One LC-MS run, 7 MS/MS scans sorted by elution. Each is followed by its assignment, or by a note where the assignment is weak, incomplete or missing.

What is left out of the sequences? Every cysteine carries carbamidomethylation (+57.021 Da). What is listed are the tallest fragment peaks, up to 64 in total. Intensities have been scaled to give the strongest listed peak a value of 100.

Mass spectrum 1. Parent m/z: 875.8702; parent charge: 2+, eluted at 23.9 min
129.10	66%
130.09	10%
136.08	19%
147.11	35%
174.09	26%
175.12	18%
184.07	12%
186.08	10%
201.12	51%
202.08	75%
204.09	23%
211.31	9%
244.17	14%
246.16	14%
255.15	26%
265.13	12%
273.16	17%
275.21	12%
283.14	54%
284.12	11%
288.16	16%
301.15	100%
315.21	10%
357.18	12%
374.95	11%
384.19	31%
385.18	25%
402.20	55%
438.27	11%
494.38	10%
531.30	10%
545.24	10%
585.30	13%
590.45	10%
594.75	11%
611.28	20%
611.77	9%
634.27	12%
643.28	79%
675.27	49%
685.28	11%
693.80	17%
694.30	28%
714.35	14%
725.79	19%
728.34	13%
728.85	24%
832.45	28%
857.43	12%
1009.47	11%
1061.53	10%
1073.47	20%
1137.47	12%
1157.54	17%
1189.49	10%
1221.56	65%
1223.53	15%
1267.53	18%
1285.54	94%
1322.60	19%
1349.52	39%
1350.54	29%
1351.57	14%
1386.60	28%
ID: NSVTPDM(diox)MEEM(ox)YKK
Assignment confidence: 50%
Close rivals: NSVTPDMM(diox)EEM(ox)YKK (confidence 35%)
Assigned peaks (first sequence):
129.10  y1-H2O
130.09  y1-NH3
136.08  immonium Y
147.11  y1
174.09  a2
184.07  b2-H2O
201.12  internal VT
202.08  b2
273.16  a3
275.21  y2
283.14  b3-H2O
284.12  b3-NH3
288.16  internal SVT
301.15  b3
384.19  b4-H2O
385.18  b4-NH3
402.20  b4
438.27  y3
585.30  y4
643.28  y10-CH4SO^2
675.27  y10^2
693.80  y11-CH4SO^2
694.30  y11-CH4SO^2 iso1
714.35  y5
725.79  y11^2
1137.47  y8
1285.54  y10-CH4SO
1349.52  y10
1386.60  y11-CH4SO

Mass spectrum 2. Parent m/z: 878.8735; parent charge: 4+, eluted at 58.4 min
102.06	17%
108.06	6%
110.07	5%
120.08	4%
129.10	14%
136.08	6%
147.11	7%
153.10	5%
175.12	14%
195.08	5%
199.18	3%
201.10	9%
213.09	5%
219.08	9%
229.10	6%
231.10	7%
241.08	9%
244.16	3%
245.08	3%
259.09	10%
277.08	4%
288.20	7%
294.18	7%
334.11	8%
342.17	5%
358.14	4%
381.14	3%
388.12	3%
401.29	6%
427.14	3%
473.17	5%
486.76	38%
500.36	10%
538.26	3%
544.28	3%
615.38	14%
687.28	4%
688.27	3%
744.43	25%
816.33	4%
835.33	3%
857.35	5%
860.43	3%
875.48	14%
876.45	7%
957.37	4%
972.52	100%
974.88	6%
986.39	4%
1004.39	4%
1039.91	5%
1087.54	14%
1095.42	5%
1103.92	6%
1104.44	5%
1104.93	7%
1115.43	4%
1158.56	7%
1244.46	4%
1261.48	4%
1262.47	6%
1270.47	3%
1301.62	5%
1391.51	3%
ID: EEADGNKMEEEEGAKGEDEEM(ox)ADPMEDVIIR picked at isotope +1
Assignment confidence: 99%
Close rivals: n/a
Assigned peaks:
102.06  a1
175.12  y1
201.10  internal PM-CO
213.09  internal DP
219.08  internal M(ox)A
229.10  internal PM
231.10  a2
241.08  b2-H2O
245.08  internal ED
259.09  b2
277.08  internal EM(ox)
288.20  y2
334.11  internal M(ox)AD
358.14  internal PME
401.29  y3
427.14  b4-H2O
473.17  internal DPME
486.76  y8^2
500.36  y4
544.28  y9^2
615.38  y5
744.43  y6
857.35  b8-H2O
875.48  y7
972.52  y8
974.88  b18^2
986.39  b9-H2O
1004.39  b9
1087.54  y9
1095.42  b20-NH3^2
1103.92  b20^2
1115.43  b10-H2O
1158.56  y10
1244.46  b11-H2O
1261.48  b23-H2O^2
1262.47  b11
1270.47  b23^2
1391.51  b12

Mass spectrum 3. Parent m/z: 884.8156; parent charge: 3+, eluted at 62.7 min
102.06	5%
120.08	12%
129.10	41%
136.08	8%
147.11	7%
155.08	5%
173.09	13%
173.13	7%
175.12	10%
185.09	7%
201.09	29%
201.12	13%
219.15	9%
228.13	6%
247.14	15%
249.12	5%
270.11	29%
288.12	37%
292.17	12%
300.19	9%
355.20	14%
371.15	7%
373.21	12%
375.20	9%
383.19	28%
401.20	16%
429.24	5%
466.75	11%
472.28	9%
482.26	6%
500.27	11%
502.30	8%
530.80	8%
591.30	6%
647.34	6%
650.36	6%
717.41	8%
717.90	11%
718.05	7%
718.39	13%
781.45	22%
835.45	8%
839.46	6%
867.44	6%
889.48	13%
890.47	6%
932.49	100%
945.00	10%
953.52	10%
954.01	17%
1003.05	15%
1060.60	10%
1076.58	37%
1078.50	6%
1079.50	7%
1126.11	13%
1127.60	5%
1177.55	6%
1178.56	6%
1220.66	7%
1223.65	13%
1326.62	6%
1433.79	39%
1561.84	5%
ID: IAPAEAPDAKVRMVIITGPPEAQ(deam)FK picked at isotope +2
Assignment confidence: 25%
Close rivals: NLAESSGVGRVGAGSRPKPEAPMAKGK picked at isotope +1 (confidence 20%); IAPAEAPDAKVRMVIITGPPEAQFK picked at isotope +3 (confidence 15%)
Assigned peaks (first sequence):
102.06  immonium E
120.08  immonium F
129.10  y1-H2O
147.11  y1
482.26  b5
650.36  b7
835.45  y15-NH3^2
1076.58  y20-NH3^2

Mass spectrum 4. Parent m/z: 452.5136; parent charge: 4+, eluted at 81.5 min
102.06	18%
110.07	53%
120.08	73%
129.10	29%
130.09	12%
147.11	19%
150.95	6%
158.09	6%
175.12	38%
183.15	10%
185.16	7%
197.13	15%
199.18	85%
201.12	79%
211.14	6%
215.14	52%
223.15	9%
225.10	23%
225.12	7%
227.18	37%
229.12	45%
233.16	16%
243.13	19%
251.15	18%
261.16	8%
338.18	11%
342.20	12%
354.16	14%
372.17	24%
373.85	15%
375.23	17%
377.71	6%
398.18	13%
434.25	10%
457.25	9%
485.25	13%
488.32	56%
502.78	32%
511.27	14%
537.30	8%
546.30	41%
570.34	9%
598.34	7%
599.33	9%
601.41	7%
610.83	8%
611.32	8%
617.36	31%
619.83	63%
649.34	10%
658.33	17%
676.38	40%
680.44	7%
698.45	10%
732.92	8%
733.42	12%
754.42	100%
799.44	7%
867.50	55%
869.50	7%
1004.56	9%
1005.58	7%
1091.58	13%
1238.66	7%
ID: VELLIFSHLHELSLR picked at isotope +1
Assignment confidence: 99%
Close rivals: n/a
Assigned peaks:
102.06  immonium E
110.07  immonium H
120.08  immonium F
158.09  y1-NH3
175.12  y1
199.18  internal LL-CO
201.12  a2
215.14  internal EL-CO
223.15  internal HL-CO
225.10  internal SH
225.12  internal EL-H2O
227.18  internal LL
229.12  b2
233.16  internal IF-CO
243.13  internal EL
251.15  internal HL
261.16  internal IF
338.18  internal SHL
342.20  b3
354.16  internal FSH-H2O
372.17  internal FSH
375.23  y3
377.71  y6^2
434.25  y7^2
485.25  internal IFSH
488.32  y4
502.78  y8^2
537.30  y9-H2O^2
546.30  y9^2
610.83  y10-H2O^2
611.32  y10-NH3^2
617.36  y5
619.83  y10^2
676.38  y11^2
732.92  y12^2
733.42  y12^2 iso1
754.42  y6
867.50  y7
1004.56  y8
1091.58  y9
1238.66  y10

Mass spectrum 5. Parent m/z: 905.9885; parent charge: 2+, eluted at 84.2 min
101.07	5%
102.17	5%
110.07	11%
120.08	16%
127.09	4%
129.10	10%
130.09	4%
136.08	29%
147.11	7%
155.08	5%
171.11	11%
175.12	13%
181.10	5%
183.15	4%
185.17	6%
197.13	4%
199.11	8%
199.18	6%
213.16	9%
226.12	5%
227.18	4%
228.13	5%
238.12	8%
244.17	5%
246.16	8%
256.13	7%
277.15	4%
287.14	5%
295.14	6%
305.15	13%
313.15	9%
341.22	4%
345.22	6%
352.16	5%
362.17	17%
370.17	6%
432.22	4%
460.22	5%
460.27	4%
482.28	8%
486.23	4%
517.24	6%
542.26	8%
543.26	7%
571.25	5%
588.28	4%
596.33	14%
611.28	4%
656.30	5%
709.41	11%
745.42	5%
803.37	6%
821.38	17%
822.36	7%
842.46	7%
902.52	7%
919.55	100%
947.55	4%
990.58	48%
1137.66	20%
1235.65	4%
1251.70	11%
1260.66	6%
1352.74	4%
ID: (fo)-LYGPTNFAPIINHVAR
Assignment confidence: 85%
Close rivals: n/a
Assigned peaks:
110.07  immonium H
120.08  immonium F
127.09  internal GP-CO
136.08  immonium Y
155.08  internal GP
171.11  internal VA
175.12  y1
181.10  internal PT-H2O
199.11  internal PT
199.18  internal II-CO
227.18  internal II
228.13  internal IN
238.12  internal GPT-H2O
246.16  y2
256.13  internal GPT
277.15  a2
287.14  b2-H2O
295.14  internal PTN-H2O
305.15  b2
313.15  internal PTN
341.22  internal IIN
345.22  y3
362.17  b3
370.17  internal GPTN
460.22  internal PTNF
460.27  y8^2
482.28  y4
542.26  b5-H2O
596.33  y5
656.30  b6-H2O
709.41  y6
803.37  b7-H2O
821.38  b7
902.52  y8-NH3
919.55  y8
990.58  y9
1137.66  y10
1251.70  y11
1352.74  y12

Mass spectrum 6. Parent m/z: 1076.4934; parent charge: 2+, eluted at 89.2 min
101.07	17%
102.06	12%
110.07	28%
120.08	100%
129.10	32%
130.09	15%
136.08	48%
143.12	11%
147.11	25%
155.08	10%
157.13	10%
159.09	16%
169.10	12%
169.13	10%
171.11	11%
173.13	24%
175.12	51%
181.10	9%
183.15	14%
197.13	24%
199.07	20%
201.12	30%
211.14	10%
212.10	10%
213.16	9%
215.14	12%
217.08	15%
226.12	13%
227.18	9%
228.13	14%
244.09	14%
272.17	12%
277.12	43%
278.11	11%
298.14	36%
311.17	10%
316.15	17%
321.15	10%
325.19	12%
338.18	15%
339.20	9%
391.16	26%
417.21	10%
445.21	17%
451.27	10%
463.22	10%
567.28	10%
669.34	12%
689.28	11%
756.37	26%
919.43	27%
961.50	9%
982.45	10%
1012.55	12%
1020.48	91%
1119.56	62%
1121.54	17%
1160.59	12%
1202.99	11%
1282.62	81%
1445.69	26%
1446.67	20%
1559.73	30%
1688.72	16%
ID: ESVFENYYVTYSSMIYR picked at isotope +1
Assignment confidence: 99%
Close rivals: n/a
Assigned peaks:
102.06  a1
120.08  immonium F
136.08  immonium Y
173.13  internal VT-CO
175.12  y1
199.07  b2-H2O
201.12  internal VT
217.08  b2
244.09  internal EN
277.12  internal FE
278.11  internal NY
298.14  b3-H2O
316.15  b3
321.15  y2-NH3
338.18  y2
391.16  internal FEN
445.21  b4-H2O
451.27  y3
463.22  b4
669.34  y5
689.28  b6-NH3
756.37  y6
919.43  y7
1020.48  y8
1119.56  y9
1282.62  y10
1445.69  y11
1559.73  y12

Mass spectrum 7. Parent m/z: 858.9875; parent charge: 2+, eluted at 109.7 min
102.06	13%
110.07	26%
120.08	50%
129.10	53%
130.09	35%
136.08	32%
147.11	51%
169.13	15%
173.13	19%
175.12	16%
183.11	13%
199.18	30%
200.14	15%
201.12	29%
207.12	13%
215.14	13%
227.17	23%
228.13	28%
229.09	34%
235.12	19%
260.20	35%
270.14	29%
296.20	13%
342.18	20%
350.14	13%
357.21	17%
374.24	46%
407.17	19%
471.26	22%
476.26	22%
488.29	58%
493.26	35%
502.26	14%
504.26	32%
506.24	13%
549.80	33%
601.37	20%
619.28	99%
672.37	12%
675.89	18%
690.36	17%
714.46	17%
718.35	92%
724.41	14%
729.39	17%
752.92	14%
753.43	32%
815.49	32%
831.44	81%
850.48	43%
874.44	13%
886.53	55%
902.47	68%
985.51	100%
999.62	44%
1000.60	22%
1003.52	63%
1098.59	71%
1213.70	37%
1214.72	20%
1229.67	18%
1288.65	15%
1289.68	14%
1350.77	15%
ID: (fo)-AIGPHDVLATLLNNLK
Assignment confidence: 90%
Close rivals: n/a
Assigned peaks:
110.07  immonium H
129.10  y1-H2O
130.09  y1-NH3
147.11  y1
199.18  internal LL-CO
200.14  internal LN-CO
207.12  internal PH-CO
215.14  internal TL
227.17  internal LL
228.13  internal LN
229.09  internal NN
235.12  internal PH
260.20  y2
270.14  b3
342.18  internal LNN
350.14  internal PHD
357.21  y3-NH3
374.24  y3
407.17  internal GPHD
471.26  y4-NH3
476.26  a5
488.29  y4
493.26  b10-H2O^2
502.26  b10^2
504.26  b5
549.80  b11-H2O^2
601.37  y5
619.28  b6
672.37  b13^2
675.89  y12^2
690.36  a7
714.46  y6
718.35  b7
724.41  y13^2
729.39  b14^2
752.92  y14^2
815.49  y7
831.44  b8
850.48  p-NH3^2
886.53  y8
902.47  b9
985.51  b10-H2O
999.62  y9
1003.52  b10
1098.59  b11-H2O
1213.70  y11
1229.67  b12
1350.77  y12

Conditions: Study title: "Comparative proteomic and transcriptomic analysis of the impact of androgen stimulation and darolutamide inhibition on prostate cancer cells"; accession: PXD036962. Species of origin: Homo sapiens. Androgen-sensitive VCaP prostate cancer cells were stimulated with the synthetic androgen R1881 and treated with the AR antagonist darolutamide, and profiled by label-free proteomics at two time points. The study compares protein responses with transcript responses to androgen stimulation and AR inhibition. Experimental condition: strain: VCaP; material: prostate cancer cell line. Digestion was done with trypsin. Peptides were fragmented with HCD and the spectra were recorded on Q Exactive Plus.